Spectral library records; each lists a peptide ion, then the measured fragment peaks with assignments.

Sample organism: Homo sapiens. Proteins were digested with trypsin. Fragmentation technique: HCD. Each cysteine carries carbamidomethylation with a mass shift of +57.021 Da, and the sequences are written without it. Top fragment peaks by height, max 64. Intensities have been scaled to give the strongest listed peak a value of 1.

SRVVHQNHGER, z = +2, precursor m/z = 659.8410
110.07 ... 0.17 imm H
112.09 ... 0.05 imm R-NH3
113.07 ... 0.04
115.09 ... 0.04
129.10 ... 0.15
157.11 ... 0.05 y1-H2O
165.02 ... 0.06
165.15 ... 0.04
175.12 ... 0.53 y1
184.07 ... 0.03
227.11 ... 0.28 b2-NH3
244.14 ... 0.13 b2
304.16 ... 0.04 y2
326.18 ... 0.05 b3-NH3
347.69 ... 0.05
350.85 ... 0.03
361.19 ... 0.04 y3
401.18 ... 0.06
429.28 ... 0.19
439.21 ... 0.06 y7²⁺
466.71 ... 0.05
489.24 ... 0.04
498.24 ... 0.05 y4
504.27 ... 0.04
563.33 ... 0.06
594.33 ... 0.07
612.29 ... 0.06 y5
629.82 ... 0.16
634.29 ... 0.05
638.83 ... 0.05
642.34 ... 0.06
642.82 ... 0.14
643.33 ... 0.05
650.83 ... 0.16 p-H2O²⁺
651.33 ... 1.00 p-NH3²⁺
740.33 ... 0.07 y6
877.41 ... 0.14 y7
976.47 ... 0.06 y8
977.45 ... 0.05
1075.53 ... 0.20 y9
1144.55 ... 0.21 b10
1145.57 ... 0.16
1162.57 ... 0.07
1327.92 ... 0.05
1332.47 ... 0.04
Assignment confidence: 0.99

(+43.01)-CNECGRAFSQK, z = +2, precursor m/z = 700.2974
101.07 ... 0.07 imm Q
110.07 ... 0.08
120.08 ... 0.08 imm F
129.10 ... 0.59 y1-H2O
130.09 ... 0.33 y1-NH3
133.04 ... 0.31 imm C(cam)
134.33 ... 0.05
147.11 ... 0.49 y1
165.50 ... 0.05
170.62 ... 0.04
176.05 ... 0.31 a1
184.07 ... 0.06
204.04 ... 0.47 b1
216.10 ... 0.06 SQ internal
240.13 ... 0.06
257.16 ... 0.07 y2-H2O
258.15 ... 0.09 y2-NH3
275.08 ... 0.08
275.17 ... 0.08 y2
275.21 ... 0.05
318.09 ... 0.10 b2
327.16 ... 0.06
362.20 ... 0.20 y3
447.13 ... 0.11 b3
459.78 ... 0.06
477.23 ... 0.15 y8²⁺
490.72 ... 0.06
501.34 ... 0.05
509.27 ... 0.06 y4
568.79 ... 0.05
580.30 ... 0.06 y5
590.27 ... 0.06 y10-NH3²⁺
593.82 ... 0.07
599.28 ... 0.09
630.27 ... 0.08
657.86 ... 0.49
670.29 ... 0.10
676.10 ... 0.06
678.79 ... 0.99
683.28 ... 0.09
683.77 ... 0.06
691.78 ... 1.00 p-NH3²⁺
793.43 ... 0.19 y7
936.42 ... 0.20
953.46 ... 0.35 y8
954.44 ... 0.09
1010.39 ... 0.08 a8
1021.36 ... 0.23 b8-NH3
1038.38 ... 0.27 b8
1082.47 ... 0.07
1108.39 ... 0.07 b9-NH3
1109.38 ... 0.07
1125.41 ... 0.23 b9
1179.51 ... 0.10 y10-NH3
1196.54 ... 0.29 y10
1225.48 ... 0.06 a10
1237.45 ... 0.08
1253.48 ... 0.22 b10
1254.46 ... 0.17
1271.47 ... 0.07
Assignment confidence: 0.99

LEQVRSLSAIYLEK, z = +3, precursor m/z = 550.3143
120.08 ... 0.07
129.10 ... 0.21 y1-H2O
130.09 ... 0.13 y1-NH3
136.08 ... 0.26 imm Y
147.11 ... 0.28 y1
159.09 ... 0.10
191.08 ... 0.13
215.14 ... 0.64 a2
228.14 ... 0.04 QV internal
243.13 ... 0.37 b2
246.09 ... 0.09
249.16 ... 0.08
258.14 ... 0.26 y2-H2O
260.20 ... 0.25
275.17 ... 0.07
276.15 ... 0.17 y2
290.15 ... 0.32
389.24 ... 0.24 y3
399.74 ... 0.14
506.33 ... 0.25
507.34 ... 0.30
533.31 ... 0.04
552.30 ... 0.33 y4
574.33 ... 0.09
590.34 ... 0.11 y10²⁺
639.88 ... 0.23 y11²⁺
665.39 ... 0.16 y5
686.38 ... 0.04
694.90 ... 0.09 y12-H2O²⁺
695.39 ... 0.16 b6-H2O
703.38 ... 0.09
703.90 ... 1.00 y12²⁺
705.39 ... 0.12
713.40 ... 0.15 b6
736.42 ... 0.11 y6
742.42 ... 0.14
752.39 ... 0.10
753.39 ... 0.10
754.38 ... 0.11
759.42 ... 0.14 y13-H2O²⁺
759.93 ... 0.12
768.42 ... 0.77 y13²⁺
823.46 ... 0.28 y7
826.47 ... 0.04 b7
827.51 ... 0.04
829.35 ... 0.13
830.35 ... 0.21
841.39 ... 0.06
852.46 ... 0.06
853.45 ... 0.17
855.51 ... 0.25
871.46 ... 0.07
936.54 ... 0.04 y8
956.55 ... 0.04 a9
966.52 ... 0.07
967.51 ... 0.10
984.55 ... 0.33 b9
1018.57 ... 0.20
1103.66 ... 0.04
1131.64 ... 0.09
1132.65 ... 0.10
1147.61 ... 0.11
1260.70 ... 0.21 b11
1389.76 ... 0.06 y12-NH3
Assignment confidence: 0.99

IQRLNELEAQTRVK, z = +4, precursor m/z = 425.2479
120.08 ... 0.11
129.10 ... 0.49 y1-H2O
130.09 ... 0.22 y1-NH3
131.12 ... 0.14
136.08 ... 0.16
147.11 ... 0.29 y1
155.08 ... 0.14
157.13 ... 0.09
175.12 ... 0.19
215.14 ... 0.11
246.18 ... 0.09 y2
286.12 ... 0.11
307.68 ... 0.08 y5-NH3²⁺
322.19 ... 0.23
351.72 ... 0.15 y6²⁺
355.20 ... 0.09
377.71 ... 0.08 b6²⁺
385.19 ... 0.11
395.71 ... 0.13
398.25 ... 0.09 b3
399.15 ... 0.15
403.74 ... 0.44
404.23 ... 0.32
407.23 ... 0.19 y7-H2O²⁺
408.25 ... 0.15
414.22 ... 0.10
416.24 ... 0.13 y7²⁺
416.73 ... 0.18
417.21 ... 1.00
432.22 ... 0.19
435.27 ... 0.32
458.73 ... 0.13
486.28 ... 0.09 y12³⁺
503.34 ... 0.34 y4
512.29 ... 0.10
513.28 ... 0.49
522.96 ... 0.08
523.29 ... 0.17
528.29 ... 0.08 y9-H2O²⁺
528.97 ... 0.26 y13³⁺
545.31 ... 0.23
550.30 ... 0.30
577.34 ... 0.33
588.35 ... 0.15
605.32 ... 0.12
613.35 ... 0.10
624.31 ... 0.18
626.37 ... 0.19
631.39 ... 0.36 y5
641.34 ... 0.65
646.35 ... 0.38
665.31 ... 0.15
676.35 ... 0.18
679.34 ... 0.39
685.40 ... 0.09 y6-NH3
702.43 ... 0.58 y6
709.40 ... 0.08
737.37 ... 0.37
754.42 ... 0.37 b6
813.45 ... 0.13 y7-H2O
814.45 ... 0.14 y7-NH3
831.47 ... 0.41 y7
866.44 ... 0.08
883.46 ... 0.14
Assignment confidence: 0.99

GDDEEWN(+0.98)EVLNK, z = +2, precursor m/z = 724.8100
102.06 ... 0.38 imm E
120.08 ... 0.71
127.05 ... 0.09
129.10 ... 0.37 y1-H2O
130.09 ... 0.13 y1-NH3
136.08 ... 0.29
147.11 ... 0.29 y1
157.13 ... 0.17
159.09 ... 0.20 imm W
173.06 ... 0.27 b2
199.07 ... 0.08
202.08 ... 0.05
217.08 ... 0.22 DE-CO internal
230.08 ... 0.17
233.17 ... 0.69
243.14 ... 0.06
244.13 ... 0.06 y2-NH3
245.08 ... 0.48 DE internal
249.16 ... 0.05
258.14 ... 0.07
259.09 ... 0.18 EE internal
261.16 ... 0.80 y2
270.07 ... 0.05 b3-H2O
288.08 ... 0.49 b3
344.15 ... 0.15 N(+0.98)EV internal
356.11 ... 0.15 DEE-H2O internal
374.12 ... 0.21 DEE internal
374.24 ... 0.36 y3
381.11 ... 0.05
390.20 ... 0.05
399.12 ... 0.22 b4-H2O
417.13 ... 0.15 b4
431.16 ... 0.05
457.23 ... 0.06 N(+0.98)EVL internal
473.31 ... 0.25 y4
491.25 ... 0.17
528.16 ... 0.09 b5-H2O
542.19 ... 0.06
546.17 ... 0.09 b5
602.35 ... 0.15 y5
633.32 ... 0.06
638.31 ... 0.08
669.28 ... 0.06
709.35 ... 0.05
714.24 ... 0.06 b6-H2O
717.38 ... 0.98 y6
732.25 ... 0.07 b6
794.34 ... 0.18
903.46 ... 1.00 y7
953.43 ... 0.06
957.40 ... 0.06
1032.50 ... 0.25 y8
1033.51 ... 0.09
1046.44 ... 0.07
1057.45 ... 0.09
1058.46 ... 0.32
1082.47 ... 0.05
1131.46 ... 0.15
1132.43 ... 0.06
1145.55 ... 0.05
1186.49 ... 0.06
1187.50 ... 0.28
1188.49 ... 0.23 b10
1218.48 ... 0.05
Assignment confidence: 0.90